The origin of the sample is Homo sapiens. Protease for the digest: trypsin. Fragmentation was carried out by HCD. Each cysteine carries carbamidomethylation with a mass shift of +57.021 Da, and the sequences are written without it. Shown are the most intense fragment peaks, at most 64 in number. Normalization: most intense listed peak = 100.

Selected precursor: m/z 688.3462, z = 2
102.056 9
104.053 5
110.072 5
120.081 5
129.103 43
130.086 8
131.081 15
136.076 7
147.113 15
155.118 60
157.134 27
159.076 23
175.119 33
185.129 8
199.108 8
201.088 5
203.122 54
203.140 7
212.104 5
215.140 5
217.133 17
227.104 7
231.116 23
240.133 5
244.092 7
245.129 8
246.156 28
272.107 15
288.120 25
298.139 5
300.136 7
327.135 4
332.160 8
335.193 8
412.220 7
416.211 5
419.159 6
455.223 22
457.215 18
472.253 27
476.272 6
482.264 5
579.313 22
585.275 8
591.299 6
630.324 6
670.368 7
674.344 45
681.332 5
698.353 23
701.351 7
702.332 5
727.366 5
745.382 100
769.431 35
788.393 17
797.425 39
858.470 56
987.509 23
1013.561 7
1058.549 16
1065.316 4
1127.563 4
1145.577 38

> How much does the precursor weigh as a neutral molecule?
1374.678 Da; that is (m/z − 1.00728) times 2.

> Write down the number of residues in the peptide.
The peptide has 13 residues.

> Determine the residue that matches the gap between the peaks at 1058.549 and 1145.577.
They sit 87.028 apart, and that matches serine (S) (residue mass 87.032).

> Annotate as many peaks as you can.
175.119 y1
246.156 y2
472.253 y4
674.344 y6
745.382 y7
858.470 y8
987.509 y9
1058.549 y10
1145.577 y11
231.116 b2
455.223 y4-NH3
727.366 y7-H2O
1127.563 y11-H2O
300.136 b3-H2O
203.122 a2
131.081 internal SA-CO
157.134 internal IA-CO
159.076 internal SA
185.129 internal IA
199.108 internal TP
201.088 internal AE
227.104 internal PE
288.120 internal SAE
298.139 internal PEA
419.159 internal MSAE
102.056 imm(E)
104.053 imm(M)

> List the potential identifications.
VMSAEIATTPEAR (99%)

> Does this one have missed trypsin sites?
Missed cleavages: none.

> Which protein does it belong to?
Multimerin-1 (MMRN1, Q13201), residues 60 to 72.